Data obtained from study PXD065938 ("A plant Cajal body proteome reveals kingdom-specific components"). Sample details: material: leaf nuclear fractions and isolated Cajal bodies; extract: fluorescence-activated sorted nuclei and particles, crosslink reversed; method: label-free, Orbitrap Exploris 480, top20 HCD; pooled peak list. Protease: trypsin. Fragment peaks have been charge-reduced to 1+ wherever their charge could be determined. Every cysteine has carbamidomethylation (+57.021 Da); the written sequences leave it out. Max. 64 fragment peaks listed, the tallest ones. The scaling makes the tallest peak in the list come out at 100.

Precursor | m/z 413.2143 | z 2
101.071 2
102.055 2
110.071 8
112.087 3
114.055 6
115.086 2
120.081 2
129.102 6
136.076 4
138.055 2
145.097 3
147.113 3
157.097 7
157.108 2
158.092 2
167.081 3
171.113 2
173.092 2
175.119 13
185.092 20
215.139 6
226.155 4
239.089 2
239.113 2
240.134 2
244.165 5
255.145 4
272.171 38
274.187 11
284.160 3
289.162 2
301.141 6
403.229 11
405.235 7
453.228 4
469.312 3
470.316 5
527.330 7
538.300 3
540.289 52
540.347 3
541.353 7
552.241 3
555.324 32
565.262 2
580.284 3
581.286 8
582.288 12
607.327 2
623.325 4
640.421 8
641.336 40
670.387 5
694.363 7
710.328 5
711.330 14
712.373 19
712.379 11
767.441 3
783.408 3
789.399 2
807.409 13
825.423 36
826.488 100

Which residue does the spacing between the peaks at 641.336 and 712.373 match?
The gap comes to 71.037. The residue that fits is alanine (A), residue mass 71.037.

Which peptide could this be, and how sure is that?
1. (ac)-AATHEVR (prob. 0.99)

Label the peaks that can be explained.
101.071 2 unknown
102.055 2 imm(E)
110.071 8 imm(H)
112.087 3 imm(R-NH3)
114.055 6 b1
115.086 2 unknown
120.081 2 unknown
129.102 6 unknown
136.076 4 unknown
138.055 2 unknown
145.097 3 unknown
147.113 3 unknown
157.097 7 a2
157.108 2 y1-H2O
158.092 2 y1-NH3
167.081 3 b2-H2O
171.113 2 unknown
173.092 2 unknown
175.119 13 y1
185.092 20 b2
215.139 6 unknown
226.155 4 unknown
239.089 2 unknown
239.113 2 unknown
240.134 2 unknown
244.165 5 unknown
255.145 4 unknown
272.171 38 unknown
274.187 11 y2
284.160 3 unknown
289.162 2 unknown
301.141 6 unknown
403.229 11 y3
405.235 7 unknown
453.228 4 unknown
469.312 3 unknown
470.316 5 unknown
527.330 7 unknown
538.300 3 unknown
540.289 52 y4
540.347 3 unknown
541.353 7 unknown
552.241 3 b5
555.324 32 unknown
565.262 2 unknown
580.284 3 unknown
581.286 8 unknown
582.288 12 unknown
607.327 2 unknown
623.325 4 y5-H2O
640.421 8 unknown
641.336 40 y5
670.387 5 unknown
694.363 7 y6-H2O
710.328 5 unknown
711.330 14 unknown
712.373 19 y6
712.379 11 unknown
767.441 3 unknown
783.408 3 unknown
789.399 2 unknown
807.409 13 unknown
825.423 36 p
826.488 100 unknown

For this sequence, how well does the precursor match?
Calculation gives m/z 413.2143, hence an error of 0.0 ppm.

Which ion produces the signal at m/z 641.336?
m/z 641.336 is labelled y5, which refers to the last 5 residues (THEVR), charge 1+.

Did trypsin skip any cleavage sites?
Zero missed sites.